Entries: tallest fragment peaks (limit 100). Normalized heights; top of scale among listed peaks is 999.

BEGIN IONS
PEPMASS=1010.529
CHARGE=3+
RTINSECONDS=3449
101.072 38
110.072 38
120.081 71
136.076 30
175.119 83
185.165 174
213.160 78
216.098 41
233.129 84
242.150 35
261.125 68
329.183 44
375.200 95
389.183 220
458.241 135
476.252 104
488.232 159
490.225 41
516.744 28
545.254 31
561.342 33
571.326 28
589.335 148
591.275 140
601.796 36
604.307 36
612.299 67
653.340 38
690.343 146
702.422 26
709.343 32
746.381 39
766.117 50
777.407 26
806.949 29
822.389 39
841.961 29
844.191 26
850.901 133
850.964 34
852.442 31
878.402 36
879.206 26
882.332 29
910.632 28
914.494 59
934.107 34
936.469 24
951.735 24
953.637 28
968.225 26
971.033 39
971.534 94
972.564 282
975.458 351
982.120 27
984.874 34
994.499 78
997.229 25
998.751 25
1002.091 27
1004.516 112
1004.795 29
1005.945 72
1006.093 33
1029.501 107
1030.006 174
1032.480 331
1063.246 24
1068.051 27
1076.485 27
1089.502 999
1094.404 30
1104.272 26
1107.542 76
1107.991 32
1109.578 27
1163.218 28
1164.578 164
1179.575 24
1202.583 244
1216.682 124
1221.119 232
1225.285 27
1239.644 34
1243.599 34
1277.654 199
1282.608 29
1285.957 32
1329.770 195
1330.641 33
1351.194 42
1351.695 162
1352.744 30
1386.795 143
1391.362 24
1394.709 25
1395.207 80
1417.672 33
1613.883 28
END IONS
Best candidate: AGISFIINRPFLGPESQLGGPGMVTDAER (99%)
Molecular formula: C134H213N37O41S; Calculated monoisotopic mass: 3028.5440 Da; Intensity explained: 73%; Bond coverage: 21 of 28; Observed mass: 3028.565 Da
Marked peaks: 101.072: a2, 120.081: immonium F, 175.119: y1, 216.098: int(SQ), 242.150: b3, 329.183: b4, 375.200: y3, 389.183: int(GMVT), 458.241: b5-H2O, 476.252: b5, 488.232: y9^2, 490.225: y4, 516.744: y10^2, 545.254: y11^2, 561.342: a6, 571.326: b6-H2O, 589.335: b6, 591.275: y5, 601.796: y12^2, 612.299: int(PESQLG), 690.343: y6, 702.422: b7, 709.343: y14^2, 806.949: b15^2, 822.389: y16^2, 850.901: y17^2, 878.402: y8, 914.494: b17^2, 971.033: b18^2, 972.564: b9, 975.458: y9, 1004.516: precursor-H2O^3, 1029.501: y20^2, 1030.006: y20^2 13C, 1032.480: y10, 1089.502: y11, 1164.578: y22^2, 1202.583: y12, 1216.682: b11, 1221.119: y23^2, 1277.654: y24^2, 1329.770: b12, 1330.641: y13, 1351.194: y25^2, 1386.795: b13, 1394.709: y26^2, 1395.207: y26^2 13C, 1417.672: y14

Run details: The sample was obtained from Homo sapiens. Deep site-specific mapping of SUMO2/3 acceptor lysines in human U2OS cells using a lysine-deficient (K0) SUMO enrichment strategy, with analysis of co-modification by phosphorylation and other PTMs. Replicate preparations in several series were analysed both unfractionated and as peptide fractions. Recorded for this sample: strain: U2OS; material: cells; method: Q Exactive HF; fraction: F6. Proteolysis was carried out with trypsin. Fragmentation | HCD.